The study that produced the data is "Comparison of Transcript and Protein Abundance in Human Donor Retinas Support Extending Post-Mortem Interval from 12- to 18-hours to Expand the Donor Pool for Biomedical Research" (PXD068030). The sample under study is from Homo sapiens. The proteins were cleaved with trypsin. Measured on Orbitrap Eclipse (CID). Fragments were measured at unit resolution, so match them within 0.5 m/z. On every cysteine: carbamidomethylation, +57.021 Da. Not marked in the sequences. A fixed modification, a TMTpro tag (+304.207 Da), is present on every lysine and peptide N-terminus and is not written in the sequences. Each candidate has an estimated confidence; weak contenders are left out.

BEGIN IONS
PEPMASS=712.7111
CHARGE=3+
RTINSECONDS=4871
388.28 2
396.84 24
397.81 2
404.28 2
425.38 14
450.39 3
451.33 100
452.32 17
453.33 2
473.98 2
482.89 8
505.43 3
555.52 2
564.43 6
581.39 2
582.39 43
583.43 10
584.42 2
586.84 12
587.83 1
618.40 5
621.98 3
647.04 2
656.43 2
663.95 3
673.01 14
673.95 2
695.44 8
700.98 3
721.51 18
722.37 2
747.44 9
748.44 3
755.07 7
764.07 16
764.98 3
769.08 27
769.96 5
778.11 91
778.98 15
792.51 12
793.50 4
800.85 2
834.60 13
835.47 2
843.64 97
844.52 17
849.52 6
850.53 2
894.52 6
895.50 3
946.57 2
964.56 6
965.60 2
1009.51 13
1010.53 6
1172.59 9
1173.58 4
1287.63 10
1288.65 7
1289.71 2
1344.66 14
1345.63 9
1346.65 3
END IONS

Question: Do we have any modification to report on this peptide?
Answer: No.

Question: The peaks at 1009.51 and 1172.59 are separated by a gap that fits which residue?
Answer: The match is tyrosine (Y): gap 163.08, residue mass 163.06.

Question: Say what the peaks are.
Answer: 451.33 [y1] | 582.39 [y2] | 695.44 [y3] | 792.51 [y4] | 396.84 [y4++] | 849.52 [y5] | 425.38 [y5++] | 964.56 [y6] | 482.89 [y6++] | 621.98 [y8++] | 404.28 [b1] | 618.40 [b3] | 747.44 [b4] | 894.52 [b5] | 1009.51 [b6] | 505.43 [b6++] | 1172.59 [b7] | 586.84 [b7++] | 1287.63 [b8] | 1344.66 [b9] | 673.01 [b9++] | 721.51 [b10++] | 778.11 [b11++] | 843.64 [b12++] | 946.57 [y6-H2O] | 663.95 [b9-H2O++] | 769.08 [b11-H2O++] | 834.60 [b12-H2O++] | 452.32 [y1 isotope] | 583.43 [y2 isotope] | 748.44 [b4 isotope] | 793.50 [y4 isotope] | 850.53 [y5 isotope] | 895.50 [b5 isotope] | 965.60 [y6 isotope] | 1010.53 [b6 isotope] | 1173.58 [b7 isotope] | 1288.65 [b8 isotope] | 1345.63 [b9 isotope]

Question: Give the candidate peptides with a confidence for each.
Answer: VDVEFDYDGPLMK (confidence 99%)

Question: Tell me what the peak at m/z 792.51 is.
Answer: Identity of m/z 792.51: y4 - the last 4 residues (PLMK), charge 1+.